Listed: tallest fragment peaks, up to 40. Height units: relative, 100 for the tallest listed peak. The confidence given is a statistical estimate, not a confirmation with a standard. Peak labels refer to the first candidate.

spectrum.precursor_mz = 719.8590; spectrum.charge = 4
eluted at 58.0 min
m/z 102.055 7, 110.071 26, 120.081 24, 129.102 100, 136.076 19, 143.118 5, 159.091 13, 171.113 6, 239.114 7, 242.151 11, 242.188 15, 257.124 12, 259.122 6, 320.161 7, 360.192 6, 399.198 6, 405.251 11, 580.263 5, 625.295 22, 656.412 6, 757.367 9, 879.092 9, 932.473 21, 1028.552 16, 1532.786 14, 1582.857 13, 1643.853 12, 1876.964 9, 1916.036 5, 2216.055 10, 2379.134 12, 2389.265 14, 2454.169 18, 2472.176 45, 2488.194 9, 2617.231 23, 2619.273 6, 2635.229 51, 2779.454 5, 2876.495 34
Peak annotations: 2635.229 -> y21, 2472.176 -> y20, 110.071 -> immonium H, 2617.231 -> y21-H2O, 932.473 -> y7-H2O, 136.076 -> immonium Y, 2454.169 -> y20-H2O, 242.188 -> b2, 159.091 -> immonium W, 257.124 -> y2, 405.251 -> b3, 879.092 -> y21+++, 239.114 -> y2-H2O, 102.055 -> y1-H2O, 171.113 -> GI internal, 143.118 -> GI-CO internal, 580.263 -> y4
Assignment: LKYPIEHGIITNWDDMEKIWHHT
Match confidence: toss-up, 60%
Runners-up: something unlisted - toss-up, 40%
Neutral mass: 2875.407 Da

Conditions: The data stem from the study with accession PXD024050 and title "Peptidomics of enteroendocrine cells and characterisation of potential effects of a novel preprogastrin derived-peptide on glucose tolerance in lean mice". The sample was taken from Mus musculus. Digestion enzyme: none used. Spectra from Q Exactive.